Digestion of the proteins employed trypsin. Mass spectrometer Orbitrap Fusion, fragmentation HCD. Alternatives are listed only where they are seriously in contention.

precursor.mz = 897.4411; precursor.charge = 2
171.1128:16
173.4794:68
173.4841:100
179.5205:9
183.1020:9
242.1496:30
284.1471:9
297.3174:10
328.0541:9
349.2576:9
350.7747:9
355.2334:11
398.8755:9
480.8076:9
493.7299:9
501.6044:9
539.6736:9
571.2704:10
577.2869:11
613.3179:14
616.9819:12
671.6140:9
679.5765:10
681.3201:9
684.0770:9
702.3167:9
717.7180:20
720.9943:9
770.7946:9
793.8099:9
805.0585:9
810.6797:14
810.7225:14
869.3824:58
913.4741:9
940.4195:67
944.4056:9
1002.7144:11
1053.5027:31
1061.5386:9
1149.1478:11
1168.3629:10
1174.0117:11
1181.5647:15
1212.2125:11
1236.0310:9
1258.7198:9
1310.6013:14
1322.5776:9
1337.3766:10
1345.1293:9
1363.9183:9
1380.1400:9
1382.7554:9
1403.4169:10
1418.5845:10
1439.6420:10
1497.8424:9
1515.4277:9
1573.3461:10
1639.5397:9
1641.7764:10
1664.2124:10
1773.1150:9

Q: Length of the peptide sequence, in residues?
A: Its length is 16 residues.

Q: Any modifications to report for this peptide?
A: Negative.

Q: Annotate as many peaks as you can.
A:
* 681.3201 = y5
* 869.3824 = y7
* 940.4195 = y8
* 1053.5027 = y9
* 1181.5647 = y10
* 1310.6013 = y11
* 1439.6420 = y12
* 171.1128 = b2
* 242.1496 = b3
* 355.2334 = b4
* 613.3179 = b6

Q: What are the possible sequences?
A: VAALEEQLAGMDDYLR (almost certain)